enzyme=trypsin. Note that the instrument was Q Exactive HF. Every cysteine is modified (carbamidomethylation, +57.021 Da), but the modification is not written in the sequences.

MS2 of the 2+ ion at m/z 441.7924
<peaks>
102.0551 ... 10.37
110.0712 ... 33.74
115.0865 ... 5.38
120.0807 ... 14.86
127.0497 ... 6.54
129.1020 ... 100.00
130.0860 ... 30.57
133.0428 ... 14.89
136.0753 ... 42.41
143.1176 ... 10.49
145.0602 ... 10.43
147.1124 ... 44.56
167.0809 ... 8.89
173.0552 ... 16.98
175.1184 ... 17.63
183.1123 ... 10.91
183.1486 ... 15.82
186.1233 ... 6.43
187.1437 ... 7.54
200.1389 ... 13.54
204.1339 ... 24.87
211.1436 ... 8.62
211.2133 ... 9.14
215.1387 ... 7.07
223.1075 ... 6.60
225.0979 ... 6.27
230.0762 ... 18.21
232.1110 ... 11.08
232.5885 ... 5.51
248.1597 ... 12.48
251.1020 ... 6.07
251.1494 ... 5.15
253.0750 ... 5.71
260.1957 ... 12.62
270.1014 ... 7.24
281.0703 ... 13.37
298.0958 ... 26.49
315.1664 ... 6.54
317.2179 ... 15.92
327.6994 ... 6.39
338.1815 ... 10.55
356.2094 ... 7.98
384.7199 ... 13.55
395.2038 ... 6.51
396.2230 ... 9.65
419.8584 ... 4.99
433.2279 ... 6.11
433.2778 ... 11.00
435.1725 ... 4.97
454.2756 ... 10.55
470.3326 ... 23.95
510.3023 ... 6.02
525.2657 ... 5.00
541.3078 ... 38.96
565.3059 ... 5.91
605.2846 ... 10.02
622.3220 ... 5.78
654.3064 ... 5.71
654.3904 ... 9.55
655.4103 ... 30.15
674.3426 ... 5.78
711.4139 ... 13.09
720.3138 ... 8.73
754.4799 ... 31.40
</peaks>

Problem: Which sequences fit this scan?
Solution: KVGQPLLK (99%)

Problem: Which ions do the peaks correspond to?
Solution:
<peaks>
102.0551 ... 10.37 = ?
110.0712 ... 33.74 = ?
115.0865 ... 5.38 = ?
120.0807 ... 14.86 = ?
127.0497 ... 6.54 = ?
129.1020 ... 100.00 = y1-H2O
130.0860 ... 30.57 = y1-NH3
133.0428 ... 14.89 = ?
136.0753 ... 42.41 = ?
143.1176 ... 10.49 = ?
145.0602 ... 10.43 = ?
147.1124 ... 44.56 = y1
167.0809 ... 8.89 = ?
173.0552 ... 16.98 = ?
175.1184 ... 17.63 = ?
183.1123 ... 10.91 = ?
183.1486 ... 15.82 = ?
186.1233 ... 6.43 = ?
187.1437 ... 7.54 = ?
200.1389 ... 13.54 = ?
204.1339 ... 24.87 = ?
211.1436 ... 8.62 = b2-NH3
211.2133 ... 9.14 = ?
215.1387 ... 7.07 = ?
223.1075 ... 6.60 = ?
225.0979 ... 6.27 = ?
230.0762 ... 18.21 = ?
232.1110 ... 11.08 = ?
232.5885 ... 5.51 = ?
248.1597 ... 12.48 = ?
251.1020 ... 6.07 = ?
251.1494 ... 5.15 = ?
253.0750 ... 5.71 = ?
260.1957 ... 12.62 = y2
270.1014 ... 7.24 = ?
281.0703 ... 13.37 = ?
298.0958 ... 26.49 = ?
315.1664 ... 6.54 = ?
317.2179 ... 15.92 = ?
327.6994 ... 6.39 = ?
338.1815 ... 10.55 = ?
356.2094 ... 7.98 = ?
384.7199 ... 13.55 = ?
395.2038 ... 6.51 = ?
396.2230 ... 9.65 = b4-NH3
419.8584 ... 4.99 = ?
433.2279 ... 6.11 = ?
433.2778 ... 11.00 = p-NH3++
435.1725 ... 4.97 = ?
454.2756 ... 10.55 = ?
470.3326 ... 23.95 = y4
510.3023 ... 6.02 = b5
525.2657 ... 5.00 = ?
541.3078 ... 38.96 = ?
565.3059 ... 5.91 = ?
605.2846 ... 10.02 = ?
622.3220 ... 5.78 = ?
654.3064 ... 5.71 = ?
654.3904 ... 9.55 = ?
655.4103 ... 30.15 = y6
674.3426 ... 5.78 = ?
711.4139 ... 13.09 = ?
720.3138 ... 8.73 = ?
754.4799 ... 31.40 = y7
</peaks>

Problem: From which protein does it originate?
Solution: Retinal dehydrogenase 1-like (LOC116289168, A0A6P8HH62, Actinia tenebrosa), residues 318 to 325.

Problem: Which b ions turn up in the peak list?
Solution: b5.

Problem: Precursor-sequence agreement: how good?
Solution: The calculated m/z comes out at 441.7922, for an error of +0.5 ppm.